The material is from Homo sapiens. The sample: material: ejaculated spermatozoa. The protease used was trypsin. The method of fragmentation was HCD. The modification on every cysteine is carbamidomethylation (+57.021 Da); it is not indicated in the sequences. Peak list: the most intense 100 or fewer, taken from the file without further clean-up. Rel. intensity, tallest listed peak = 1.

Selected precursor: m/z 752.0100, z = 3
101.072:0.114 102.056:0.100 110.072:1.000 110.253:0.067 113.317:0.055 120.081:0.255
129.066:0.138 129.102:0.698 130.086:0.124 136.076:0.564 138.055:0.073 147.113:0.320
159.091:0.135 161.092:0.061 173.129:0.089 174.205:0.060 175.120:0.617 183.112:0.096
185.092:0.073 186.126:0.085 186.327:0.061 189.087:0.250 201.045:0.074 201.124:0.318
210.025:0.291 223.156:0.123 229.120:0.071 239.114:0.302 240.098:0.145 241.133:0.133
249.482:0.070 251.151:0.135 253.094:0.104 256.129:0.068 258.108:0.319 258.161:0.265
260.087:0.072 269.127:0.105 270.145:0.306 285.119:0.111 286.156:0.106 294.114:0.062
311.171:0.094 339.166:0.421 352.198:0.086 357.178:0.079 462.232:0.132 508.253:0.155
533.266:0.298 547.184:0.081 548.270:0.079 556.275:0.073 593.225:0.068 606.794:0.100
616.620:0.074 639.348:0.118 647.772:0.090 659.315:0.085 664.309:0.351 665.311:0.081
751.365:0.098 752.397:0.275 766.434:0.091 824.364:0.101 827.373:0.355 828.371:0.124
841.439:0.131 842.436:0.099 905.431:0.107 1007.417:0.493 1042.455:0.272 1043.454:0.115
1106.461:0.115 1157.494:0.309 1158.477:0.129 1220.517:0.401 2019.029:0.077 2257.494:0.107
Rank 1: TSVTHISFSHDSQYMATADR
Chance of being right: 99%
Calculated monoisotopic mass: 2253.0120 Da
Precursor mass error: -1.7 ppm
Share of listed intensity explained: 50%
Bonds covered: 10 of 19
Taxon: Homo sapiens
Measured neutral mass: 2253.008 Da
Residues whose order the peaks leave open: T1-S2, V3-I6, S7-S9, S12-Q13, T17-D19
Ions assigned: 175.120 [y1 +R], 462.232 [y4 +TAD], 533.266 [y5 +A], 664.309 [y6 +M], 827.373 [y7 +Y], 1042.455 [y9 +SQ], 1157.494 [y10 +D], 647.772 [y11++ +H], 189.087 [b2 +TS], 639.348 [b6], 606.794 [b11++], 270.145 [b3-H2O], 508.253 [b5-H2O], 311.171 [b6-H2O++], 161.092 [a2], 173.129 [int VT-CO], 183.112 [int VT-H2O], 201.124 [int VT], 223.156 [int HI-CO], 239.114 [int TH], 251.151 [int HI], 253.094 [int HD], 352.198 [int THI], 101.072 [immonium Q], 110.072 [immonium H], 120.081 [immonium F], 136.076 [immonium Y], 665.311 [y6 isotope], 828.371 [y7 isotope], 1043.454 [y9 isotope]